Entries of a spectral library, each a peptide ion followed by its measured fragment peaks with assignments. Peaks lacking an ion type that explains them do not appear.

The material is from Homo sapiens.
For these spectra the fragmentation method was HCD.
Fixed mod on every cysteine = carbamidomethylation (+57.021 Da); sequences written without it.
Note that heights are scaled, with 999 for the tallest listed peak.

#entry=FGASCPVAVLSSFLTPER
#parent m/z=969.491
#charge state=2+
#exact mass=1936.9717
#mz	height	ion
1415.787	999	y13
1049.566	417	y9
1219.662	387	y11
936.487	314	y8
1148.627	279	y10
401.214	147	y3
1575.837	97	y14
276.134	61	b3
849.433	59	y7
345.154	48	b4-H2O
1318.738	46	y12
205.097	45	b2
502.263	43	y4
363.167	43	b4
Match confidence: confident